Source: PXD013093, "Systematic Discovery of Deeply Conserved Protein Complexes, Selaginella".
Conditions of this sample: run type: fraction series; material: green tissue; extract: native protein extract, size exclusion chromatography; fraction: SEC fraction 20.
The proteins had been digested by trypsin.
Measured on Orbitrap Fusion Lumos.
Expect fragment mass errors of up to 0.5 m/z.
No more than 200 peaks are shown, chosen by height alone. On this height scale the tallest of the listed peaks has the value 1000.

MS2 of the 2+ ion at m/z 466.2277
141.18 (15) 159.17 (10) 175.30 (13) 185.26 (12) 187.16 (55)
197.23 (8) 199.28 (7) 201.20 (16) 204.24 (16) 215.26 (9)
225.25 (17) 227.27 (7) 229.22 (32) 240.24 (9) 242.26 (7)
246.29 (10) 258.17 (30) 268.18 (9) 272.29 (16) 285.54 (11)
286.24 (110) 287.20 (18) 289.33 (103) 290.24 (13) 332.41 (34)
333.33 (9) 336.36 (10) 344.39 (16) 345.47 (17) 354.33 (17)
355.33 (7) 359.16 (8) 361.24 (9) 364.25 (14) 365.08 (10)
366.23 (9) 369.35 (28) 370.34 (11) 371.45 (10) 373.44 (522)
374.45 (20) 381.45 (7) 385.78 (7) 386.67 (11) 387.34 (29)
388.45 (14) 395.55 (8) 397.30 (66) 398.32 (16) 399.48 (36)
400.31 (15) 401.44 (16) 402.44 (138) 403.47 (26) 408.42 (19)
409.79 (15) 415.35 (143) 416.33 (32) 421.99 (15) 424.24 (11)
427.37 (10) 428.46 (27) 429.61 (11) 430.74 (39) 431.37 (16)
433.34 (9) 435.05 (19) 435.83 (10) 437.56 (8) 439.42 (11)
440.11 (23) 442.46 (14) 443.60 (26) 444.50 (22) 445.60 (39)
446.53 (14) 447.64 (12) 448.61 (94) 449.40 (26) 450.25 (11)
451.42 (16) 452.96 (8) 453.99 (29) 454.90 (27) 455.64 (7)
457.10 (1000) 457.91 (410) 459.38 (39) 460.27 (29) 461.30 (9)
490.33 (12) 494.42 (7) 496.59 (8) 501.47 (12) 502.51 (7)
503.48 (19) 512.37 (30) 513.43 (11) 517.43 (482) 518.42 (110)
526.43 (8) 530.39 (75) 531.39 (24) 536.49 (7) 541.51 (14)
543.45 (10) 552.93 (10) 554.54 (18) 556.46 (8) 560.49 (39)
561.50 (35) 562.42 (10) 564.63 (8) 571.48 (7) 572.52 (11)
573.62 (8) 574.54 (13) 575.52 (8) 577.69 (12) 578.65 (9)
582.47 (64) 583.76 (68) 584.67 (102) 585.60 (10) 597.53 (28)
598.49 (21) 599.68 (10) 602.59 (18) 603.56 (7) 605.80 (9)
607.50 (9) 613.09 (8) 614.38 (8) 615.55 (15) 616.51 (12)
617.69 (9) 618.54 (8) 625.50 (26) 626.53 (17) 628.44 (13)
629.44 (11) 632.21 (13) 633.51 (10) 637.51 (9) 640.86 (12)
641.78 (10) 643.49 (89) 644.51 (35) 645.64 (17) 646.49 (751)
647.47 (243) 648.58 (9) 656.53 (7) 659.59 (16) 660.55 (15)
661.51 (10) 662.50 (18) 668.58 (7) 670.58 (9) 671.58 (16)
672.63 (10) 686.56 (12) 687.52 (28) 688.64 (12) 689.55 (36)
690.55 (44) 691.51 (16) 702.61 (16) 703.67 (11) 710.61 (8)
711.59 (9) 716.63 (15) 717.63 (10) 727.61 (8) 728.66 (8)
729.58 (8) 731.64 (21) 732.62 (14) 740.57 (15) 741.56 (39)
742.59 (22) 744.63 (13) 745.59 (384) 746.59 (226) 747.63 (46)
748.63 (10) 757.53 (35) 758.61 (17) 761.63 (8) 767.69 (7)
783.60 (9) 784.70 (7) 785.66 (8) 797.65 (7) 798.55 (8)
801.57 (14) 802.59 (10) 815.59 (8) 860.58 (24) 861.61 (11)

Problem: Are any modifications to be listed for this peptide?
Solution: None.

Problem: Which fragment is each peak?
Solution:
187.16 b2
286.24 b3
289.33 y2
373.44 y6++
387.34 a4
397.30 b4-H2O
398.32 b4-H2O isotope
402.44 y3
403.47 y3 isotope
415.35 b4
416.33 b4 isotope
457.10 parent-H2O++
512.37 b5-H2O
513.43 b5-H2O isotope
517.43 y4
518.42 y4 isotope
530.39 b5
531.39 b5 isotope
625.50 b6-H2O
643.49 b6
644.51 b6 isotope
646.49 y5
647.47 y5 isotope
745.59 y6
746.59 y6 isotope
757.53 b7
758.61 b7 isotope
860.58 y7
861.61 y7 isotope

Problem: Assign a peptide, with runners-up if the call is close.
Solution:
#1 ADVEDINR (firm)

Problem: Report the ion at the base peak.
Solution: The peak at m/z 457.10 is the ion parent-H2O++, which here means the whole peptide after loss of water.

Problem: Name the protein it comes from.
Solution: Aldehyde dehydrogenase domain-containing protein (SELMODRAFT_233128, D8S4T8), residues 50 to 57 (other genes whose proteins hold it: 1).

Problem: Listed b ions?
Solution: b2, b3, b4, b5, b6 and b7.